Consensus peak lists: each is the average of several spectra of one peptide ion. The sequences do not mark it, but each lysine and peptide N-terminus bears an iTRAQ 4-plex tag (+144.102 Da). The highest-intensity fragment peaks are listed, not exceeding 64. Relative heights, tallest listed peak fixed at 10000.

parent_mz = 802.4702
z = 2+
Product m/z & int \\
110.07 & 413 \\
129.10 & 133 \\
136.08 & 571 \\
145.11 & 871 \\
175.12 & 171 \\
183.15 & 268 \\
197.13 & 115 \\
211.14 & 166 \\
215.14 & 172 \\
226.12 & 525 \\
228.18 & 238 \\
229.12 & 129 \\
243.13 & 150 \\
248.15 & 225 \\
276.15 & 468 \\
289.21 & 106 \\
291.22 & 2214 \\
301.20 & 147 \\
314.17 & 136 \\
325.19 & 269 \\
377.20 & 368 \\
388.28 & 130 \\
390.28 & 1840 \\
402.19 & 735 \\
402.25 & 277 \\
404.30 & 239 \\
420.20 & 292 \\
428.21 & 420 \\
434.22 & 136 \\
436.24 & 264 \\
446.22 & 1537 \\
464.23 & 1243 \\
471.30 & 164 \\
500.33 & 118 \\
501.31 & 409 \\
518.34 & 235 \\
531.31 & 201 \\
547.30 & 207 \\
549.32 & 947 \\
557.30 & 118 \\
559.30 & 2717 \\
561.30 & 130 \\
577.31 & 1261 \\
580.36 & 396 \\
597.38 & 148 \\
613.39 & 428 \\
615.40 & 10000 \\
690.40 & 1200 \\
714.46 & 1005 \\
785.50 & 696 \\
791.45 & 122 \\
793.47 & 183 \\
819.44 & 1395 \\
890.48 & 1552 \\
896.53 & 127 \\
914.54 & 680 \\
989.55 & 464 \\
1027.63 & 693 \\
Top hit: MTSILEAVPQVK, 0.99
Modified residues: only the fixed ones
Elemental formula: C66[13C]6H126N16[15N]2O20S
Calculated monoisotopic mass: 1602.9258 Da
Matched intensity: 85%
Order not fixed by the main ion series: none
Peaks accounted for: 615.40 -> y4+, 559.30 -> b4-H2O+, 291.22 -> y1+, 390.28 -> y2+, 890.48 -> b7+, 446.22 -> b3-H2O+, 819.44 -> b6+, 577.31 -> b4+, 464.23 -> b3+, 690.40 -> b5+, 714.46 -> y5+, 549.32 -> a4+, 145.11 -> cleaved tag, 785.50 -> y6+, 1027.63 -> y8+, 914.54 -> y7+, 226.12 -> int. PQ, 276.15 -> b1+, 989.55 -> b8+, 501.31 -> y3-NH3+, 377.20 -> b2+, 325.19 -> int. VPQ, 436.24 -> a3+, 518.34 -> y3+, 248.15 -> a1+, 793.47 -> prec-H2O++, 215.14 -> int. LE-CO, 243.13 -> int. LE, 597.38 -> y4-H2O+, 314.17 -> int. LEA, 896.53 -> y7-H2O+, 791.45 -> a6+, 500.33 -> y3-H2O+, 197.13 -> int. VP

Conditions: Biological source: Plasmodium falciparum. Ions fragmented via HCD.